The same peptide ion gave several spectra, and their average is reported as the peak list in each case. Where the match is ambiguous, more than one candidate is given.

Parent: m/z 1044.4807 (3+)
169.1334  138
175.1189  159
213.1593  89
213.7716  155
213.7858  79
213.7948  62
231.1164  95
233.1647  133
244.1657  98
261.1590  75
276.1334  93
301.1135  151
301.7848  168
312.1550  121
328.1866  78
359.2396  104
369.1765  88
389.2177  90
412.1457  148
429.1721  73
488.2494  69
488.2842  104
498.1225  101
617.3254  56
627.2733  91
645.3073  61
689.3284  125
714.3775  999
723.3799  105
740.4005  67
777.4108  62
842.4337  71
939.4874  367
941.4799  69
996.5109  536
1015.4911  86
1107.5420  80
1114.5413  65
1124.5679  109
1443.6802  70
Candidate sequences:
- AIPT(+79.97)VY(+79.97)LFQNGQPVDGFQGPQPEEAIR, fairly high, 90%
Elemental formula: C135H205N35O47P2
Share of listed intensity explained: 58%
Bonds covered: 10 of 26
Peak assignments:
mz,ion
175.1189,y1
233.1647,internal LF-CO
261.1590,internal LF
276.1334,internal FQ
312.1550,internal PVD
359.2396,y3
369.1765,internal PVDG
389.2177,internal LFQ
488.2842,y4
617.3254,y5
714.3775,y6
842.4337,y7
939.4874,y8
996.5109,y9
1124.5679,y10
1443.6802,y13

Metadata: The analysed material came from Escherichia coli. Spectra were acquired by HCD fragmentation.